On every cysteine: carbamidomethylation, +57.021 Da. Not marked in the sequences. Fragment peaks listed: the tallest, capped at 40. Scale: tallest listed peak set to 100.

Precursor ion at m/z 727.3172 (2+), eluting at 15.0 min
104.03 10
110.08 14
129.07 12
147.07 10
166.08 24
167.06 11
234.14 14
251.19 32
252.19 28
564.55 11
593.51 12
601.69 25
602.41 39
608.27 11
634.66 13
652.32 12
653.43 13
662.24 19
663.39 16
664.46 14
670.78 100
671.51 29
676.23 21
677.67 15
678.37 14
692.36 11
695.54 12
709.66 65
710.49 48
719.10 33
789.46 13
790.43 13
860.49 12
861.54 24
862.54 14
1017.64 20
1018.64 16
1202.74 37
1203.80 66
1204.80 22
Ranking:
- VSMEQTHSDYEK: 90%
Molecular formula: C60H92N16O24S
Matched intensity: 10%
Bonds covered: 4 of 11
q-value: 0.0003
Source protein: Heat shock protein HSP60 (HSP60, A0A125YNH2)
Protein positions: 375-386
Measured neutral mass: 1452.620 Da
Explained peaks:
  104.03 imm(M)
  110.08 imm(H)
  129.07 y1-H2O+
  147.07 y1+
  634.66 y10++
  676.23 b6+
  677.67 y11++

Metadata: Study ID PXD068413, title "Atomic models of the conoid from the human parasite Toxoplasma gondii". Sampled organism(s): Toxoplasma gondii. Digestion enzyme: trypsin. Acquisition instrument: Orbitrap Eclipse. Fragment m/z values are accurate only to about 0.5.